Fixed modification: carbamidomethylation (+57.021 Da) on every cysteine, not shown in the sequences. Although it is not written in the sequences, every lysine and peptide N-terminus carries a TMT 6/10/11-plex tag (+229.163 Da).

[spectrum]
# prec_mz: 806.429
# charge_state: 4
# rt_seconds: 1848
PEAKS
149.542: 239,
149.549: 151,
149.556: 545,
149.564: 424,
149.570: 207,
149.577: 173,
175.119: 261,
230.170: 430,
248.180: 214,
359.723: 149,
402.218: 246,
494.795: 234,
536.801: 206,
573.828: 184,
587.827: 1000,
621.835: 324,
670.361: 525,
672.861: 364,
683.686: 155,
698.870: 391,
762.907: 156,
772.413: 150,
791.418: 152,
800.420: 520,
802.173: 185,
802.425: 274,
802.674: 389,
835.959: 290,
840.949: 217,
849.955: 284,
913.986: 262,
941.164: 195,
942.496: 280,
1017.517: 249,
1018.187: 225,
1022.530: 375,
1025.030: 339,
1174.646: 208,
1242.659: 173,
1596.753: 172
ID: GDTGAKGEP(+15.99)GPTGVQGPP(+15.99)GPAGEEGKR
P(correct): 70%
Runners-up: none
Precursor neutral mass: 3221.687 Da
Labelled peaks: b8++ (587.827), y11++ (670.361), b13++ (800.420), intact tag (230.170), y12++ (698.870), prec-NH3++++ 2nd isotope (802.674), b10++ (672.861), y19++ (1025.030), y10++ (621.835), b14++ (849.955), b16++ (942.496), prec-NH3++++ isotope (802.425), b15++ (913.986), y1 (175.119), b2 (402.218), b6++ (494.795), y15++ (840.949), b8 (1174.646), y8++ (536.801), y25+++ (941.164), prec-NH3++++ (802.173), y10 (1242.659), y13++ (762.907), y19+++ (683.686), b13-H2O++ (791.418), y4++ (359.723)

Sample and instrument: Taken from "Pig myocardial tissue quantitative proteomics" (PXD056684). The origin of the sample is Sus scrofa domesticus. The peptides result from digestion with trypsin. Fragmentation was carried out by HCD, with Orbitrap Fusion as the instrument.